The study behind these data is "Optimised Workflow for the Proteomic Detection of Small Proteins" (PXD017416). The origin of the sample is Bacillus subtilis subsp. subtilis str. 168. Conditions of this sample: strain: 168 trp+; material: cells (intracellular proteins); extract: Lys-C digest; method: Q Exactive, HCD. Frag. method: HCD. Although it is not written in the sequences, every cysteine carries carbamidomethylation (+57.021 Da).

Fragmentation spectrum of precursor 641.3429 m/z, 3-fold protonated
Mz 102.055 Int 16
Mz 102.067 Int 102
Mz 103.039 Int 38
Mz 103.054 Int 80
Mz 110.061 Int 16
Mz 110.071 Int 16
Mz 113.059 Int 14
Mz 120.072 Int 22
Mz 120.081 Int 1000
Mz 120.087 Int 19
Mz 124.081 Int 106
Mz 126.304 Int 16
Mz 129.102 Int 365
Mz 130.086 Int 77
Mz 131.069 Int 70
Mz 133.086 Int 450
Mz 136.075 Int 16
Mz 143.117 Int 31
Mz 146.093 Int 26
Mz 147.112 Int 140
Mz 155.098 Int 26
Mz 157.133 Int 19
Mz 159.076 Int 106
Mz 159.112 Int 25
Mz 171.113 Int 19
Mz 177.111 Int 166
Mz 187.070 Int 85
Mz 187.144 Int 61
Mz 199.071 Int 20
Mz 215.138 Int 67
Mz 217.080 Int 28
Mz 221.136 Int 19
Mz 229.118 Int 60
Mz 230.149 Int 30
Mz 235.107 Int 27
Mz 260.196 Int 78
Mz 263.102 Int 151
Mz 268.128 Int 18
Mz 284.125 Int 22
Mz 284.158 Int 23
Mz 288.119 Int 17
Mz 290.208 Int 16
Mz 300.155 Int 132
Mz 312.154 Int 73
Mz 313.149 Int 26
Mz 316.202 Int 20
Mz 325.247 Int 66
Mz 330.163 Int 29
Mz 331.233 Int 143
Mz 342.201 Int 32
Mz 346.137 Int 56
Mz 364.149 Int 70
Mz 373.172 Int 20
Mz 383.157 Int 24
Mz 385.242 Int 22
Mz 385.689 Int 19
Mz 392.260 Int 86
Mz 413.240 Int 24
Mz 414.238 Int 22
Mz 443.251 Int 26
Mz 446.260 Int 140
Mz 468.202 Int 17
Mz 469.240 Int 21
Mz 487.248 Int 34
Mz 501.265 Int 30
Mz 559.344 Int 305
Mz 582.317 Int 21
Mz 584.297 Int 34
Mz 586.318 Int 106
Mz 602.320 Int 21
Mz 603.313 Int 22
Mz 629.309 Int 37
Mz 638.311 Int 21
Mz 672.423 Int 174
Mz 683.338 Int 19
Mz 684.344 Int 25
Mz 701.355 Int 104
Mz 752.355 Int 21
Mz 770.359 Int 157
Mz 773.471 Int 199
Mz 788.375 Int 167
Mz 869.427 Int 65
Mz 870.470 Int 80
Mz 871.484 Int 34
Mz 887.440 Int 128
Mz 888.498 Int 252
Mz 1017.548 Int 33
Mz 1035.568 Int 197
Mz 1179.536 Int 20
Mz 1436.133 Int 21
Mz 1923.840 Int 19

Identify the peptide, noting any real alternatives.
DATKAVDSVFDTILDALK - 0.99

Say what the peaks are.
ion	m/z
y1	147.112
y2	260.196
y3	331.233
y4	446.260
y5	559.344
y6	672.423
y7	773.471
y8	888.498
y9	1035.568
b2	187.070
b3	288.119
b5	487.248
b6	586.318
b7	701.355
b8	788.375
b9	887.440
y1-H2O	129.102
y1-NH3	130.086
y8-NH3	871.484
y9-H2O	1017.548
b5-H2O	469.240
b7-H2O	683.338
b8-H2O	770.359
b8-H2O^2	385.689
b9-H2O	869.427
a2	159.076
AV-CO internal	143.117
AV internal	171.113
TI-CO internal	187.144
DT-H2O internal	199.071
TI internal	215.138
DT internal	217.080
LD internal	229.118
TK internal	230.149
FD-CO internal	235.107
FD internal	263.102
LDA internal	300.155
DTI-H2O internal	312.154
DTI internal	330.163
ILD internal	342.201
FDT-H2O internal	346.137
FDT internal	364.149
AVDS internal	373.172
ILDA internal	413.240
DTIL internal	443.251
imm(F)	120.081

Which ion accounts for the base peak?
mz=120.081; ion=imm(F); description=the immonium ion of phenylalanine

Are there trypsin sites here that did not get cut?
Number missed: 1, directly after K4.